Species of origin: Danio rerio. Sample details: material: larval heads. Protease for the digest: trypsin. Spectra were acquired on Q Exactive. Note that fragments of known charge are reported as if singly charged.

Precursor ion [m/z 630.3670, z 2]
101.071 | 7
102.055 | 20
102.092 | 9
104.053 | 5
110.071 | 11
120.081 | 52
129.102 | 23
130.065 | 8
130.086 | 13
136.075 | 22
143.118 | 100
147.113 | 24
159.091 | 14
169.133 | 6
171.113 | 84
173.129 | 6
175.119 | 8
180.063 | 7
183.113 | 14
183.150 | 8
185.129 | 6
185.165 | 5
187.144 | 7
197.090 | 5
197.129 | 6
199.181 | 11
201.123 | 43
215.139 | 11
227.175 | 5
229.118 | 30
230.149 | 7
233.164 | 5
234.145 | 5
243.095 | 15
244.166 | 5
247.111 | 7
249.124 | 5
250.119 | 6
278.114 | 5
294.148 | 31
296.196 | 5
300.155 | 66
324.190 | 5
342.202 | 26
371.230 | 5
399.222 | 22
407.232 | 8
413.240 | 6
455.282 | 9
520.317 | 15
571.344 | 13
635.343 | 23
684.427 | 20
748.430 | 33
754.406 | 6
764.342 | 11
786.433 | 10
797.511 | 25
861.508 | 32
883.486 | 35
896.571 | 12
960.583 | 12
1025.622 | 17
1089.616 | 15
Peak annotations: y1 +K at 147.113 | y2 +M(+15.99) at 294.148 | y3 +I at 407.232 | y4 +L at 520.317 | y5 +D at 635.343 | y6 +L at 748.430 | y7 +L at 861.508 | y8 +V at 960.583 | y9 +E at 1089.616 | b2 +AV at 171.113 | b3 +E at 300.155 | b4 +V at 399.222 | y1-H2O at 129.102 | y1-NH3 at 130.086 | y2-CH4SO at 230.149 | y5-CH4SO at 571.344 | y6-CH4SO at 684.427 | y7-CH4SO at 797.511 | y9-CH4SO at 1025.622 | a2 at 143.118 | a4 at 371.230 | internal LL-CO at 199.181 | internal VE-CO at 201.123 | internal LL at 227.175 | internal VE at 229.118 | internal EVL-H2O at 324.190 | internal EVL at 342.202 | E immonium at 102.055 | M immonium at 104.053
Candidates:
1. AVEVLLDLIM(+15.99)K | 99%
PTMs: oxidation on M10 | Elemental formula: C57H102N12O17S | Theoretical neutral mass: 1258.7207 Da | Mass error: -1.0 ppm | Backbone bonds with an ion: 9 of 10 | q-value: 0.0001 | Precursor neutral mass: 1258.719 Da | Order not fixed by the main ion series: A1-V2